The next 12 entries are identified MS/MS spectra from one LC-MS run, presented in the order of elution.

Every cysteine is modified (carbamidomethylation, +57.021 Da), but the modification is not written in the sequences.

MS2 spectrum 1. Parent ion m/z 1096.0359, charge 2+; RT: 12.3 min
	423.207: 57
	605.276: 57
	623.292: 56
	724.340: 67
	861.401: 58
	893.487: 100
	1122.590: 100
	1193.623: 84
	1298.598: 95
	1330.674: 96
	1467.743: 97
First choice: GAAGGHTATHHASAAPARPQPVE (0.90)
Modifications: none
Explained intensity: 93%
Source protein: Ribonuclease E (rne, P21513)
Stretches of unproven order: G1-A8, S13-A15, P16-E23
Fragment assignments: 893.487 = y(8) | 1122.590 = y(11) | 1193.623 = y(12) | 1330.674 = y(13) | 1467.743 = y(14) | 623.292 = b(8) | 724.340 = b(9) | 861.401 = b(10) | 1298.598 = b(15) | 605.276 = b(8)-H2O

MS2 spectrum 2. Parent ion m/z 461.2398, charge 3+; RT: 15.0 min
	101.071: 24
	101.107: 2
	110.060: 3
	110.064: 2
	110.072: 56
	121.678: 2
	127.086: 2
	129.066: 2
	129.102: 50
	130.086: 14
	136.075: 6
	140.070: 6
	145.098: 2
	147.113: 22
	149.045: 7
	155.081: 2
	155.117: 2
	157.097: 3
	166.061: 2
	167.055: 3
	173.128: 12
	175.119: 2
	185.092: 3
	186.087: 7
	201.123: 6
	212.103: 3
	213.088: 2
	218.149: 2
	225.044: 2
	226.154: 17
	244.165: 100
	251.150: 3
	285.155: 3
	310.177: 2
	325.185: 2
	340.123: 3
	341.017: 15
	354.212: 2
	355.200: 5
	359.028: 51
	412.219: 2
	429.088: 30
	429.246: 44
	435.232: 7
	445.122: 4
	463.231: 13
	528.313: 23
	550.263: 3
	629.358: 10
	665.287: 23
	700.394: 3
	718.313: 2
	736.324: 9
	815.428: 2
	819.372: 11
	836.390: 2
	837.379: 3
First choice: QTLHSDATVGQPK (0.99)
Modifications: none
Explained intensity: 74%
Source protein: Molybdopterin-synthase adenylyltransferase (moeB, P12282)
Stretches of unproven order: Q1-S5, G10-Q11
Fragment assignments: 147.113 = y(1) | 244.165 = y(2) | 429.246 = y(4) | 528.313 = y(5) | 629.358 = y(6) | 700.394 = y(7) | 815.428 = y(8) | 129.102 = y(1)-H2O | 130.086 = y(1)-NH3 | 226.154 = y(2)-H2O | 354.212 = y(3)-H2O | 355.200 = y(3)-NH3 | 412.219 = y(4)-NH3 | 212.103 = b(2)-H2O | 213.088 = b(2)-NH3 | 325.185 = b(3)-H2O | 463.231 = b(4)-NH3 | 550.263 = b(5)-NH3 | 665.287 = b(6)-NH3 | 736.324 = b(7)-NH3 | 836.390 = b(8)-H2O | 837.379 = b(8)-NH3 | 101.071 = a(1) | 157.097 = int(VG) | 173.128 = int(TV-CO) | 186.087 = int(GQ) | 201.123 = int(TV) | 251.150 = int(LH) | 285.155 = int(VGQ) | 340.123 = int(HSD) | 101.107 = immonium K | 110.072 = immonium H

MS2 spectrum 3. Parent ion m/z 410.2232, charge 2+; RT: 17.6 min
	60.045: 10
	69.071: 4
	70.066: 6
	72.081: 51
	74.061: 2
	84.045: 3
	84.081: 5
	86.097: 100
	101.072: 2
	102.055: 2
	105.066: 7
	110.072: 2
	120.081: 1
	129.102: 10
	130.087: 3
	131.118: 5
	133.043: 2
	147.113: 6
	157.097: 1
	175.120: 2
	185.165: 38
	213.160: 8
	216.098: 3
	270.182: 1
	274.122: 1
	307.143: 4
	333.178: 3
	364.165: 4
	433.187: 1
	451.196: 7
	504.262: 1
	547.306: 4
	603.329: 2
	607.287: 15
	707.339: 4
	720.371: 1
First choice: VIGVSGCK (0.99)
Modifications: only the fixed ones
Explained intensity: 83%
Source protein: Septum site-determining protein MinC (minC, Q8XDN0)
Stretches of unproven order: none
Fragment assignments: 147.113 = y(1) | 307.143 = y(2) | 364.165 = y(3) | 451.196 = y(4) | 607.287 = y(6) | 720.371 = y(7) | 213.160 = b(2) | 270.182 = b(3) | 129.102 = y(1)-H2O | 130.087 = y(1)-NH3 | 433.187 = y(4)-H2O | 185.165 = a(2) | 157.097 = int(GV) | 60.045 = immonium S | 72.081 = immonium V | 84.081 = immonium K-NH3 | 86.097 = immonium L/I | 133.043 = immonium C(cam)

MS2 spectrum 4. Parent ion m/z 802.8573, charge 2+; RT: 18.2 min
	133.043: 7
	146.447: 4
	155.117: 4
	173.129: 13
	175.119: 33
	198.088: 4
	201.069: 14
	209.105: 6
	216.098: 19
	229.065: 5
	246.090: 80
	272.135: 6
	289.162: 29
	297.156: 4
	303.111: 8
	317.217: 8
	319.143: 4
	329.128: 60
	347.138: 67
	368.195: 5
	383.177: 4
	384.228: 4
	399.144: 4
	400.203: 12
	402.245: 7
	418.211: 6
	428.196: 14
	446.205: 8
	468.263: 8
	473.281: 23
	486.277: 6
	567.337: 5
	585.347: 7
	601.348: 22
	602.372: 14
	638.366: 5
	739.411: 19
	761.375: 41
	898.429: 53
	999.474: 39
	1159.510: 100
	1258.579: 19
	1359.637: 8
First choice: MNTVCTHCQAINR (0.99)
Modifications: only the fixed ones
Explained intensity: 82%
Source protein: Thioredoxin 2 (trxC, P0AGG6)
Stretches of unproven order: M1-N2
Fragment assignments: 175.119 = y(1) | 289.162 = y(2) | 402.245 = y(3) | 473.281 = y(4) | 601.348 = y(5) | 761.375 = y(6) | 898.429 = y(7) | 999.474 = y(8) | 1159.510 = y(9) | 1258.579 = y(10) | 1359.637 = y(11) | 246.090 = b(2) | 347.138 = b(3) | 446.205 = b(4) | 272.135 = y(2)-NH3 | 229.065 = b(2)-NH3 | 329.128 = b(3)-H2O | 428.196 = b(4)-H2O | 319.143 = a(3) | 418.211 = a(4) | 198.088 = int(NT-H2O) | 216.098 = int(NT) | 399.144 = int(CTH) | 133.043 = immonium C(cam)

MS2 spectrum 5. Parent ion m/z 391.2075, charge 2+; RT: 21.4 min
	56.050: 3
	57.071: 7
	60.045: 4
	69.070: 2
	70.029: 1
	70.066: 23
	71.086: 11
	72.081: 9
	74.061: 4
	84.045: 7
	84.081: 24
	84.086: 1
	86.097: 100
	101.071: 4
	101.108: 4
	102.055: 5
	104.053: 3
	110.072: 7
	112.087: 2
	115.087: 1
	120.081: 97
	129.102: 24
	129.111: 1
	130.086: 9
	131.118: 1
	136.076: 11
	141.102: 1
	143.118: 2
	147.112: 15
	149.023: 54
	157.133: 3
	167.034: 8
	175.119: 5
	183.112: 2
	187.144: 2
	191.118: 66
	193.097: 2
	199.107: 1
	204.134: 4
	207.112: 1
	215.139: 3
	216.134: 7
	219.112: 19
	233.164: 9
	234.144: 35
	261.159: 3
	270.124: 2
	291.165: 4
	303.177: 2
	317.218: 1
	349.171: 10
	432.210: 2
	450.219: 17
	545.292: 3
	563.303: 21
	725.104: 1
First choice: AFITDSK (0.99)
Modifications: none
Explained intensity: 72%
Source protein: Uncharacterized protein YncE (yncE, Q8X9X2)
Stretches of unproven order: A1-F2
Fragment assignments: 147.112 = y(1) | 234.144 = y(2) | 349.171 = y(3) | 450.219 = y(4) | 563.303 = y(5) | 219.112 = b(2) | 129.102 = y(1)-H2O | 130.086 = y(1)-NH3 | 216.134 = y(2)-H2O | 432.210 = y(4)-H2O | 545.292 = y(5)-H2O | 191.118 = a(2) | 187.144 = int(IT-CO) | 215.139 = int(IT) | 233.164 = int(FI-CO) | 261.159 = int(FI) | 60.045 = immonium S | 74.061 = immonium T | 84.081 = immonium K-NH3 | 86.097 = immonium L/I | 101.108 = immonium K | 120.081 = immonium F

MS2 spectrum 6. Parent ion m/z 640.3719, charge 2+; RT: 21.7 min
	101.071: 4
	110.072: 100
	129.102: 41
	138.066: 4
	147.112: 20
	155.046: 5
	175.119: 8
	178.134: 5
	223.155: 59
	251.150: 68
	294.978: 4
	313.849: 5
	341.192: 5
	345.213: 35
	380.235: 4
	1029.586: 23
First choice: HLGVEASLKPTK (0.90)
Modifications: none
Explained intensity: 89%
Source protein: L-cystine-binding protein TcyJ (tcyJ, P0AEM9)
Stretches of unproven order: H1-L2, G3-K9, P10-T11
Fragment assignments: 147.112 = y(1) | 345.213 = y(3) | 1029.586 = y(10) | 251.150 = b(2) | 129.102 = y(1)-H2O | 223.155 = a(2) | 110.072 = immonium H

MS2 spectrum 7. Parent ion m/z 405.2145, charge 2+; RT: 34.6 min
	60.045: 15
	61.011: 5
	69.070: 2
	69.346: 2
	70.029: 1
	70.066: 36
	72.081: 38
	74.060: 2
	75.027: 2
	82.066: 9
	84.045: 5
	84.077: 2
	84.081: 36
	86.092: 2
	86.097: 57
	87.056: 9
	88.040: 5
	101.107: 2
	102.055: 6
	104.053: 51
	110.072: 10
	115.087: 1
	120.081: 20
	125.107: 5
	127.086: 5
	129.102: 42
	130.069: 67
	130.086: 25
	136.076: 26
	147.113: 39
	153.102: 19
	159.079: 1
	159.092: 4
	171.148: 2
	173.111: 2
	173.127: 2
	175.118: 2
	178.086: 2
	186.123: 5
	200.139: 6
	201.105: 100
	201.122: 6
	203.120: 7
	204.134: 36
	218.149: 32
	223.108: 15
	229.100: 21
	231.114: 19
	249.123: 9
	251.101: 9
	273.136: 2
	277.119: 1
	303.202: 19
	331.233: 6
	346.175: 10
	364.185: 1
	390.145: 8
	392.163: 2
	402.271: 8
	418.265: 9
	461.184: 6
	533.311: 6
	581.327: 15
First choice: EFMVVGK (0.99)
Modifications: none
Explained intensity: 39%
Source protein: TDP-N-acetylfucosamine:lipid II N-acetylfucosaminyltransferase (wecF, Q8XAQ8)
Stretches of unproven order: E1-F2
Fragment assignments: 147.113 = y(1) | 204.134 = y(2) | 303.202 = y(3) | 402.271 = y(4) | 533.311 = y(5) | 277.119 = b(2) | 129.102 = y(1)-H2O | 130.086 = y(1)-NH3 | 186.123 = y(2)-H2O | 390.145 = b(3)-H2O | 102.055 = a(1) | 249.123 = a(2) | 72.081 = immonium V | 84.045 = immonium E-H2O | 84.081 = immonium K-NH3 | 101.107 = immonium K | 104.053 = immonium M | 120.081 = immonium F

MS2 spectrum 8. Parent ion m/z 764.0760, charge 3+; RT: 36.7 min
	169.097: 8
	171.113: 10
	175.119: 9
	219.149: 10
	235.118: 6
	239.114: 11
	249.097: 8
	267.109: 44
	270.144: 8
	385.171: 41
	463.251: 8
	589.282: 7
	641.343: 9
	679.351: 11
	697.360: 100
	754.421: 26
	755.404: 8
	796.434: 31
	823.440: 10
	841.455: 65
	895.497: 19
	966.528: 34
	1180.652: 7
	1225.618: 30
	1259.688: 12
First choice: RLENQLSPATDVAVVPHSSAAK (0.90)
Modifications: none
Explained intensity: 80%
Source protein: Lipopolysaccharide assembly protein A (lapA, P0ACV4)
Stretches of unproven order: R1-Q5, P8-T10, P16-H17, S18-K22
Fragment assignments: 463.251 = y(5) | 697.360 = y(7) | 796.434 = y(8) | 895.497 = y(9) | 966.528 = y(10) | 1180.652 = y(12) | 641.343 = b(5) | 754.421 = b(6) | 841.455 = b(7) | 1225.618 = b(11) | 679.351 = y(7)-H2O | 823.440 = b(7)-H2O | 169.097 = int(PA) | 171.113 = int(VA) | 235.118 = int(PH) | 270.144 = int(PAT) | 385.171 = int(PATD)

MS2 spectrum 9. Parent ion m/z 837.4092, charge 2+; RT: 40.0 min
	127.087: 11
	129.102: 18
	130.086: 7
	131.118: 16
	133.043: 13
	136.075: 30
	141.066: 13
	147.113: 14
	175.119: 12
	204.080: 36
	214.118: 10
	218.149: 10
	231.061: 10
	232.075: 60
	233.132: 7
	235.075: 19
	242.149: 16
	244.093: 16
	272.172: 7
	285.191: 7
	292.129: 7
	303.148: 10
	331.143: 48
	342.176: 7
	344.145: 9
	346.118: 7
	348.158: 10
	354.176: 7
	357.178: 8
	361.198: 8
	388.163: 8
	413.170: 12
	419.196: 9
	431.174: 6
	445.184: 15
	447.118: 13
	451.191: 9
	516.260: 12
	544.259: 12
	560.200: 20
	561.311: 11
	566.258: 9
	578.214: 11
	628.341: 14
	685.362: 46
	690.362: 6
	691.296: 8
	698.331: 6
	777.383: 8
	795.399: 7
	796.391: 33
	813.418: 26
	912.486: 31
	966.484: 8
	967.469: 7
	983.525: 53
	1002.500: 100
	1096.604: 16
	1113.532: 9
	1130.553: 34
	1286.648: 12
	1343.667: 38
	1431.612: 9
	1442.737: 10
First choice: DDLSM(ox)IAVQGPNAQAK (0.99)
Modifications: oxidation on M5
Explained intensity: 34%
Source protein: Aminomethyltransferase (gcvT, Q8XD32)
Stretches of unproven order: P11-Q14
Fragment assignments: 147.113 = y(1) | 218.149 = y(2) | 628.341 = y(6) | 685.362 = y(7) | 813.418 = y(8) | 912.486 = y(9) | 983.525 = y(10) | 1096.604 = y(11) | 231.061 = b(2) | 344.145 = b(3) | 431.174 = b(4) | 578.214 = b(5) | 691.296 = b(6) | 129.102 = y(1)-H2O | 130.086 = y(1)-NH3 | 796.391 = y(8)-NH3 | 413.170 = b(4)-H2O | 560.200 = b(5)-H2O | 698.331 = b(7)-CH4SO | 348.158 = int(LSM(ox)) | 419.196 = int(SM(ox)IA)

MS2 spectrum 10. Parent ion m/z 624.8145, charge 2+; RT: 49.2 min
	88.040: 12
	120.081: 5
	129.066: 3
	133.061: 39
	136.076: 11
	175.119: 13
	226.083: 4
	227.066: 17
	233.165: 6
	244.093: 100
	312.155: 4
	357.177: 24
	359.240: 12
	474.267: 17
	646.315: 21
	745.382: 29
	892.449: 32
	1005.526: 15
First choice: DQLFVGDDAIR (0.99)
Modifications: none
Explained intensity: 78%
Source protein: D-erythrose-4-phosphate dehydrogenase (epd, P0A9B8)
Stretches of unproven order: D1-Q2, G6-D7, A9-I10
Fragment assignments: 175.119 = y(1) | 359.240 = y(3) | 474.267 = y(4) | 646.315 = y(6) | 745.382 = y(7) | 892.449 = y(8) | 244.093 = b(2) | 357.177 = b(3) | 226.083 = b(2)-H2O | 227.066 = b(2)-NH3 | 88.040 = a(1) | 120.081 = immonium F

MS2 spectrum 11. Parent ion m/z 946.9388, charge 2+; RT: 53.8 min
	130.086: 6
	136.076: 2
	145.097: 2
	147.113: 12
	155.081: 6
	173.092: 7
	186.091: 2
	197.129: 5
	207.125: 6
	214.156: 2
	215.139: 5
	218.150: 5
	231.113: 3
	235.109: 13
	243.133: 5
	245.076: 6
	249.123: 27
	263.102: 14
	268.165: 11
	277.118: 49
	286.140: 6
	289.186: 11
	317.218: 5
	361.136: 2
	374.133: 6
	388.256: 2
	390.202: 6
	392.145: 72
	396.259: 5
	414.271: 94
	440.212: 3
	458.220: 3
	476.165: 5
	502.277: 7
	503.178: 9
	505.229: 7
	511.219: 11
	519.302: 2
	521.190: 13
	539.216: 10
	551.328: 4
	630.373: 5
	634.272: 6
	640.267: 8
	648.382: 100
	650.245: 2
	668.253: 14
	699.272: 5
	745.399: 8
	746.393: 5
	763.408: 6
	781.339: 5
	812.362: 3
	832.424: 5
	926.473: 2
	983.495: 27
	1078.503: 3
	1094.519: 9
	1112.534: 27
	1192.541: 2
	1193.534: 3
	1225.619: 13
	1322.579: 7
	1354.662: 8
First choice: FEDFEIEGYDPHPGIK (0.99)
Modifications: none
Explained intensity: 83%
Source protein: Thymidylate synthase (thyA, P0A886)
Stretches of unproven order: F1-E2, G14-I15
Fragment assignments: 147.113 = y(1) | 317.218 = y(3) | 414.271 = y(4) | 551.328 = y(5) | 648.382 = y(6) | 763.408 = y(7) | 926.473 = y(8) | 983.495 = y(9) | 1112.534 = y(10) | 1225.619 = y(11) | 1354.662 = y(12) | 277.118 = b(2) | 392.145 = b(3) | 539.216 = b(4) | 668.253 = b(5) | 781.339 = b(6) | 130.086 = y(1)-NH3 | 396.259 = y(4)-H2O | 745.399 = y(7)-H2O | 1094.519 = y(10)-H2O | 374.133 = b(3)-H2O | 650.245 = b(5)-H2O | 249.123 = a(2) | 511.219 = a(4) | 155.081 = int(PG) | 215.139 = int(EI-CO) | 235.109 = int(DF-CO) | 243.133 = int(EI) | 245.076 = int(ED) | 263.102 = int(DF) | 268.165 = int(PGI) | 390.202 = int(FEI) | 502.277 = int(PHPGI) | 505.229 = int(DFEI) | 521.190 = int(EDFE) | 136.076 = immonium Y

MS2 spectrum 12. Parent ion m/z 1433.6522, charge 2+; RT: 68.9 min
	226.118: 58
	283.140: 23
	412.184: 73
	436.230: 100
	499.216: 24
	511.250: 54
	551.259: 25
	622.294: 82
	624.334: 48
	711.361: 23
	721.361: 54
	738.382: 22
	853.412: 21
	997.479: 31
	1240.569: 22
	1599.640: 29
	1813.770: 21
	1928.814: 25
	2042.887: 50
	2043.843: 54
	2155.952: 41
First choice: ISPQGEVINDTLEDDQDFEVADFNR (0.90)
Modifications: none
Explained intensity: 86%
Source protein: Type I restriction enzyme EcoKI endonuclease subunit (hsdR, P08956)
Stretches of unproven order: I1-V7, T11-L12, E13-D15, Q16-D17, F18-E19, F23-R25
Fragment assignments: 436.230 = y(3) | 551.259 = y(4) | 622.294 = y(5) | 721.361 = y(6) | 997.479 = y(8) | 1240.569 = y(10) | 1599.640 = y(13) | 1813.770 = y(15) | 1928.814 = y(16) | 2042.887 = y(17) | 2155.952 = y(18) | 711.361 = b(7) | 226.118 = int(PQ) | 283.140 = int(PQG) | 412.184 = int(PQGE) | 511.250 = int(PQGEV) | 624.334 = int(PQGEVI)

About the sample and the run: The specimen is from Escherichia coli. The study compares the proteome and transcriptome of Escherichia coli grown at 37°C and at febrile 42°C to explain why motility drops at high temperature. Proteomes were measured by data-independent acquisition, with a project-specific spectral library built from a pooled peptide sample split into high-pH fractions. SLS lysis with heat and sonication, reduction, alkylation, trypsin digestion, C18 cleanup; pooled peptides split into 6 high-pH fractions for library; nanoLC C18 on Q Exactive Plus, DDA top10 for library, DIA 19 windows for samples. Sample details: run type: fraction series; material: cells; pool: peptides of all growth temperatures (37°C and 42°C); extract: high pH reversed-phase peptide fraction. For digestion, trypsin was used.